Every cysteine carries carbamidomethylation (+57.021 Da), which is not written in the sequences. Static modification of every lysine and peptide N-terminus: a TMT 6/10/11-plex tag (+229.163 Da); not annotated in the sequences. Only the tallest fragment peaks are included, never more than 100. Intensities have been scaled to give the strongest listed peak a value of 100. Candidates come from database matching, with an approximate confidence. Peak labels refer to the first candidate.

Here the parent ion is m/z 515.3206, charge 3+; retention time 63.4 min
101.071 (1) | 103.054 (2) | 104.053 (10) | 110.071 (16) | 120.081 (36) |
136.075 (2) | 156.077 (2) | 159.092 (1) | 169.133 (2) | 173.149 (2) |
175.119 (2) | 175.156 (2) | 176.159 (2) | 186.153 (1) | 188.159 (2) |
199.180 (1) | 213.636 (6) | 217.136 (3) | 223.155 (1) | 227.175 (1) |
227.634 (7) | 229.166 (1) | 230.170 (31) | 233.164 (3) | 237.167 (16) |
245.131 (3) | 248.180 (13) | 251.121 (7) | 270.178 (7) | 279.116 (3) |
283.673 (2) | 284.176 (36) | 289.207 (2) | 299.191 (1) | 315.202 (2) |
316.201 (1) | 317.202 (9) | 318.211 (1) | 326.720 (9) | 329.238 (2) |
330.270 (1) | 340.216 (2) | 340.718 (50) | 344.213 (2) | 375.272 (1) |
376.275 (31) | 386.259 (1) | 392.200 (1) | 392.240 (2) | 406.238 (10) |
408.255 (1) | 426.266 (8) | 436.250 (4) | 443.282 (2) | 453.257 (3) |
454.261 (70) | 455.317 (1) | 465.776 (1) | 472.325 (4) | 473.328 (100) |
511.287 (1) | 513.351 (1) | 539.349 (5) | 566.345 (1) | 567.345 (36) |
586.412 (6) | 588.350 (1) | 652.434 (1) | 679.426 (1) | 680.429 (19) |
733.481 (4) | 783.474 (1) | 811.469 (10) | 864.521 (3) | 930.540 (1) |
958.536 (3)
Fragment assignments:
104.05,imm(M)
110.07,imm(H)
120.08,imm(F)
199.18,int(IL-CO)
217.14,int(LM-CO)
227.18,int(IL)
227.63,b2^2
230.17,whole tag
237.17,y2^2
245.13,int(LM)
251.12,int(MF-CO)
279.12,int(MF)
284.18,b3^2
289.21,a1
317.20,b1
340.72,b4^2
376.28,y1
392.20,int(LMF)
406.24,b5^2
426.27,a2
436.25,b2-H2O
454.26,b2
455.32,y2-H2O
473.33,y2
539.35,a3
567.35,b3
586.41,y3
652.43,a4
680.43,b4
733.48,y4
783.47,a5
811.47,b5
864.52,y5
930.54,a6
958.54,b6
Top hit: SHILMFLPK, near certain
Modified residues: only the fixed ones
Formula: C68[13C]8H124N14[15N]2O15S
Calculated monoisotopic mass: 1542.9362 Da
Explained intensity: 85%
Backbone bonds with an ion: 8 of 8
Source protein: Protein disulfide-isomerase (P4HB, I3J5M6)
Residues: 253-261
Protein's organism: Oreochromis niloticus
Neutral mass: 1542.940 Da
Residues whose order the peaks leave open: none

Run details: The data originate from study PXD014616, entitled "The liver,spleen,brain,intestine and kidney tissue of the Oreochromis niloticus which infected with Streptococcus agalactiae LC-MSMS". Sample origin: Oreochromis niloticus niloticus. Experimental condition: fraction: 10. Digestion: trypsin. Instrument: Q Exactive (fragmentation by HCD).